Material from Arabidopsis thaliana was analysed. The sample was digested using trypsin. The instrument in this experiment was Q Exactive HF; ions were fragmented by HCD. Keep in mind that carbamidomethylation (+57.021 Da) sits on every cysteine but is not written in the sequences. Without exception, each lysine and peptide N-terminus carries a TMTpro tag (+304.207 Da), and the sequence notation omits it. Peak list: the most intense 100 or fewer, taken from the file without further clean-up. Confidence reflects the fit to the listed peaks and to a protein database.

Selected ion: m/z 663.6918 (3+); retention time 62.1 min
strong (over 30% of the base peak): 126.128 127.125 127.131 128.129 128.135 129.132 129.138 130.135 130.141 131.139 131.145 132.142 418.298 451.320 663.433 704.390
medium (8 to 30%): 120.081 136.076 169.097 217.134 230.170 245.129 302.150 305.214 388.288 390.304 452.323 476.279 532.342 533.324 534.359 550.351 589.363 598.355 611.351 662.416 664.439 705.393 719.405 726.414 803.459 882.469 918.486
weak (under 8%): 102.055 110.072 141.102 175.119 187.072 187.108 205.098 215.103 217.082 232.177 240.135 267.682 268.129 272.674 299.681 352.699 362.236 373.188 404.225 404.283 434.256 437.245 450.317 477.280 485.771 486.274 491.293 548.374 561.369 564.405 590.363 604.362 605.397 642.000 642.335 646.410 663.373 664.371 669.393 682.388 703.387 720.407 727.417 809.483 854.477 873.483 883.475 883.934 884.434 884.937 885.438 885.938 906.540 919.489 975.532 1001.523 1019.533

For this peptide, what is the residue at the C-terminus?
K, that is, lysine.

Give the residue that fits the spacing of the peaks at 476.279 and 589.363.
Subtraction gives 113.084, which matches the residue mass of leucine or isoleucine (L/I) (113.084).

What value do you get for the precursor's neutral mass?
1988.054 Da, found by subtracting 1.00728 from the m/z and multiplying the difference by 3.

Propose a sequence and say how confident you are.
#1 GNIDVDTPFGAM[Oxidation]K - near certain

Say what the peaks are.
y_1	451.320
y_2	598.355
y_2++	299.681
y_3	669.393
y_4	726.414
y_5	873.483
y_5++	437.245
y_6++	485.771
b_1	362.236
b_2	476.279
b_3	589.363
b_4	704.390
b_5	803.459
b_6	918.486
b_7	1019.533
y_2-CH4SO	534.359
y_2-CH4SO++	267.682
y_3-CH4SO	605.397
y_4-CH4SO	662.416
y_5-CH4SO	809.483
y_6-CH4SO	906.540
b_7-H2O	1001.523
a_3	561.369
int(PFG)	302.150
int(PFGA)	373.188
Imm-F	120.081
intact tag	305.214
tag reporter	126.128
tag reporter	127.125
tag reporter	127.131
tag reporter	128.129
tag reporter	128.135
tag reporter	129.132
tag reporter	129.138
tag reporter	130.135
tag reporter	130.141
tag reporter	131.139
tag reporter	131.145
tag reporter	132.142
y_1 13C	452.323
b_2 13C	477.280
y_6++ 13C	486.274
b_3 13C	590.363
b_4 13C	705.393
y_4 13C	727.417
b_6 13C	919.489

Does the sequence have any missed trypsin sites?
None.

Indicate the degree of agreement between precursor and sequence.
With a calculated m/z of 663.6917, the error comes to +0.1 ppm.

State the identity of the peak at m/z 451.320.
mz=451.320; ion=y_1; description=the last residue (K), charge 1+